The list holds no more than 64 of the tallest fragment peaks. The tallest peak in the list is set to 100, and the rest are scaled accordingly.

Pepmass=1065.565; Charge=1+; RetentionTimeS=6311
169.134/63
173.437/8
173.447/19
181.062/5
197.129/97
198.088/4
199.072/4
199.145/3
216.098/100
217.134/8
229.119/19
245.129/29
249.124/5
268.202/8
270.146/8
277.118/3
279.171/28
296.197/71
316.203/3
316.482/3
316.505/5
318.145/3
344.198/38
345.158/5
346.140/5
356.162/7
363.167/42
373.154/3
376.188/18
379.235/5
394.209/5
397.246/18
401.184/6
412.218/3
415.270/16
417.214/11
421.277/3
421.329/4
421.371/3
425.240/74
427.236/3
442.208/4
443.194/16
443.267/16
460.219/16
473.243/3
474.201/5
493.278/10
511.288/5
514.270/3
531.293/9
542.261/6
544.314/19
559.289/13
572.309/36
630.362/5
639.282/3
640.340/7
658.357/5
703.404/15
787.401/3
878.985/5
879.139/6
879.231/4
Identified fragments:
  216.098 b(2)
  425.240 int. PVVE
  296.197 int. PVV
  363.167 b(3)
  344.198 int. FPV
  572.309 int. PVVEF
  279.171 y(2)
  376.188 int. VEF
  443.194 b(4)-17
  460.219 b(4)
  443.267 int. FPVV
  703.404 y(6)
  559.289 b(5)
  531.293 a(5)
  640.340 b(6)-18
  542.261 b(5)-17
  630.362 a(6)
  658.357 b(6)
  442.208 b(4)-18
  787.401 b(7)
Candidate: SQFPVVEFL
Match probability: 0.99
PTMs: none
Formula: C52H76N10O14
Explained intensity: 53%
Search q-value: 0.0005
Protein match: Exportin-6 (XPO6, Q96QU8)
Organism: Homo sapiens
Order taken from the database: S1-Q2, F8-L9

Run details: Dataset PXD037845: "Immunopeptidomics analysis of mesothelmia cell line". Sample from Homo sapiens. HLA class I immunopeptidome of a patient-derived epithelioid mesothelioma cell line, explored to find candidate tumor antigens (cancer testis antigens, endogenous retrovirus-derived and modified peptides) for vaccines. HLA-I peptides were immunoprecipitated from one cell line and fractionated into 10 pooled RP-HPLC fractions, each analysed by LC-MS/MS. Protease: none. The data come from Orbitrap Fusion.